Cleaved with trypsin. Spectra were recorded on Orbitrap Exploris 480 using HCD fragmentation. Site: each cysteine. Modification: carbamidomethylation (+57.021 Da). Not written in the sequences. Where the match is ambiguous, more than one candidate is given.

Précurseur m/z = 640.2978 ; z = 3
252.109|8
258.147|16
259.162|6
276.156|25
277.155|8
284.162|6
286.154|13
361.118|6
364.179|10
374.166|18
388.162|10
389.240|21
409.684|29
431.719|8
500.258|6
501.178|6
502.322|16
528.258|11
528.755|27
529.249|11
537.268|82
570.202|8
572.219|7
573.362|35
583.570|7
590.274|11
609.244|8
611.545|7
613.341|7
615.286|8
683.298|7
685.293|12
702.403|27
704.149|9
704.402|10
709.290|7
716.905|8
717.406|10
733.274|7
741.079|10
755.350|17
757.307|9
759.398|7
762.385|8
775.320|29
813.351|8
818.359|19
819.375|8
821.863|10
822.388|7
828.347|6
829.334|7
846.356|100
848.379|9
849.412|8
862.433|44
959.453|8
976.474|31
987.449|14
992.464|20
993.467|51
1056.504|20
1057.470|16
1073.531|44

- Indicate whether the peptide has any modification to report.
  Modifications to report: none.

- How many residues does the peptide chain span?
  It contains 16 residues.

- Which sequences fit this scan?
  YINHSCAPNCEALIEK (prob. 99%)

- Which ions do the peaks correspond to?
  846.356 b7, 537.268 y9^2+, 1073.531 y9, 862.433 y7, 573.362 y5, 976.474 y8, 775.320 b6, 528.755 y9-NH3^2+, 702.403 y6, 276.156 y2, 389.240 y3, 1056.504 y9-NH3, 818.359 a7, 374.166 b3-NH3, 502.322 y4, 258.147 y2-H2O, 685.293 int PNCEAL, 528.258 b4, 821.863 y14^2+, 388.162 b6^2+, 757.307 b6-H2O, 277.155 b2, 609.244 b10^2+, 813.351 b14-H2O^2+, 615.286 b5, 959.453 y8-NH3, 431.719 y7^2+, 252.109 int NH, 709.290 b12^2+, 829.334 b7-NH3, 828.347 b7-H2O, 361.118 int CEA, 501.178 int PNCE, 500.258 a4

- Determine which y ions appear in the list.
  y2, y3, y4, y5, y6, y7, y8, y9 and y14.

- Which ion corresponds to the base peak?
  The ion b7 accounts for m/z 846.356: the first 7 residues (YINHSCA), charge 1+.

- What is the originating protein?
  SET domain protein (MXAN_2378, Q1D9S5), residues 88 to 103.

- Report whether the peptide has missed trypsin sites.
  There are none.